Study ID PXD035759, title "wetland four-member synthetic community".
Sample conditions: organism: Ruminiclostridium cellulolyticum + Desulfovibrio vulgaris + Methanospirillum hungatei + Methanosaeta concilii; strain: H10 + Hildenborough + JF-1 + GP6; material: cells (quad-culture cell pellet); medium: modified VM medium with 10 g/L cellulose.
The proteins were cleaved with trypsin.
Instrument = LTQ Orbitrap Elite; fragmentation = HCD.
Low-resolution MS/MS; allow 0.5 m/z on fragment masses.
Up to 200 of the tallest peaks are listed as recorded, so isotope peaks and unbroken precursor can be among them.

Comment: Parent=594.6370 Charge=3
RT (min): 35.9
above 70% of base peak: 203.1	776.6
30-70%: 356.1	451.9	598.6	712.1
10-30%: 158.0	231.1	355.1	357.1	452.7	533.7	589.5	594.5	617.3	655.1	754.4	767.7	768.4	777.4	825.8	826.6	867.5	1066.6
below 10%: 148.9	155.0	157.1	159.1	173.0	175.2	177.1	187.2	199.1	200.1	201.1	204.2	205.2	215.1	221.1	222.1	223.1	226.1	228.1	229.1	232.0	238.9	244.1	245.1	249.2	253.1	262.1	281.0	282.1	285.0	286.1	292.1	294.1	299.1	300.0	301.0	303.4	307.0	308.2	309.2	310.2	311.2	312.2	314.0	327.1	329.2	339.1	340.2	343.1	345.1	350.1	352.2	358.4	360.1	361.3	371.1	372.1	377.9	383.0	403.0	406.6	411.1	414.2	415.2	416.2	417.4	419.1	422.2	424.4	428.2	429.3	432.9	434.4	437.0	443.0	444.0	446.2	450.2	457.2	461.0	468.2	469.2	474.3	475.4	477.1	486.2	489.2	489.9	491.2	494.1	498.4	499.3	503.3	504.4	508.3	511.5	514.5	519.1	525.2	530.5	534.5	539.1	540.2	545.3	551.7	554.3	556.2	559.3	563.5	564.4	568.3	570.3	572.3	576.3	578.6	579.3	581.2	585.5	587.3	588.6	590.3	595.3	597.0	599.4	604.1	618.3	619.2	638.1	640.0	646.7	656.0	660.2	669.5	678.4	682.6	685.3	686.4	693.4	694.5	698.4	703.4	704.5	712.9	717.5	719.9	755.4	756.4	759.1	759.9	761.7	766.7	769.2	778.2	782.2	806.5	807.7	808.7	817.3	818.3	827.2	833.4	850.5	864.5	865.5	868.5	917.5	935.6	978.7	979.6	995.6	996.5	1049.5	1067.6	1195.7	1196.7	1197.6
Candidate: MVENIEAQLHNSLQR [near certain, 99%]
Mods: none | Formula: C74H124N24O25S | Calculated monoisotopic mass: 1780.8890 Da | Explained intensity: 48% | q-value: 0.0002 | Protein's organism: Ruminiclostridium cellulolyticum | Measured neutral mass: 1780.889 Da
Peak annotations: 158.0 is y1-NH3 | 175.2 is y1 | 203.1 is a2 | 231.1 is b2 | 356.1 is y9^3 | 360.1 is b3 | 361.3 is b3 iso1 | 434.4 is y7^2 | 474.3 is b4 | 503.3 is y4 | 504.4 is y4 iso1 | 533.7 is y9^2 | 570.3 is b5-NH3 | 589.5 is y10-H2O^2 | 598.6 is y10^2 | 617.3 is y5 | 618.3 is y5 iso1 | 655.1 is y11^2 | 698.4 is b6-H2O | 712.1 is y12^2 | 754.4 is y6 | 755.4 is y6 iso1 | 767.7 is y13-H2O^2 | 776.6 is y13^2 | 825.8 is y14^2 | 867.5 is y7 | 868.5 is y7 iso1 | 995.6 is y8 | 1066.6 is y9 | 1067.6 is y9 iso1 | 1195.7 is y10 | 1196.7 is y10 iso1